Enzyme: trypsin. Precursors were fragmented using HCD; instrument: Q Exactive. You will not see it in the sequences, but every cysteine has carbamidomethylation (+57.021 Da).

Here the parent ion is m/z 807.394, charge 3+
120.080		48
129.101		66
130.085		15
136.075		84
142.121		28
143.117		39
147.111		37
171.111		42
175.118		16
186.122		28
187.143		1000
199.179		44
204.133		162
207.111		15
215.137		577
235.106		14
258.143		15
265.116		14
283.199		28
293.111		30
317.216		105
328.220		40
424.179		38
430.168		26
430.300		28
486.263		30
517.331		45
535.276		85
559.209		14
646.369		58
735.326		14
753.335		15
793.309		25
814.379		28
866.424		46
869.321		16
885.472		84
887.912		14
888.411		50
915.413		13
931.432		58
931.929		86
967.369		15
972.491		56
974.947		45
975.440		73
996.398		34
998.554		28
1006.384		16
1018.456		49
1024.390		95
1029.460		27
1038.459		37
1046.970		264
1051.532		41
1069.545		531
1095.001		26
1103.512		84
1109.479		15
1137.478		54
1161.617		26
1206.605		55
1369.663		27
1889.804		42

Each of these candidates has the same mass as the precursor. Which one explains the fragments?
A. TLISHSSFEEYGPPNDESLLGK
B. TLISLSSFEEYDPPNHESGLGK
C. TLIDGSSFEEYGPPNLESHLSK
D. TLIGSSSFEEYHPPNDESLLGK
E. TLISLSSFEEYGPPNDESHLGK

Best fit: D

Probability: 99%
Peak identities: y1 +K (147.111), y2 +G (204.133), y3 +L (317.216), y4 +L (430.300), y5 +S (517.331), y6 +E (646.369), y9 +PND (972.491), y10 +P (1069.545), y10(2+) (535.276), y11 +H (1206.605), y12 +Y (1369.663), y14(2+) +EE (814.379), y15(2+) +F (887.912), y16(2+) +S (931.432), y17(2+) +S (974.947), y18(2+) +S (1018.456), y19(2+) +G (1046.970), y20(2+) +I (1103.512), b2 +TL (215.137), b3 +I (328.220), y1-H2O (129.101), y1-NH3 (130.085), y2-H2O (186.122), y10-H2O (1051.532), y19-NH3(2+) (1038.459), y20-NH3(2+) (1095.001), a2 (187.143), int(IG-CO) (143.117), int(IG) (171.111), int(SF-CO) (207.111), int(SF) (235.106), int(IGS) (258.143), int(EY-CO) (265.116), int(EY) (293.111), int(PPND) (424.179), int(EYH) (430.168), int(EEYH) (559.209), imm. F (120.080), imm. Y (136.075), y16(2+) 13C (931.929), y17(2+) 13C (975.440)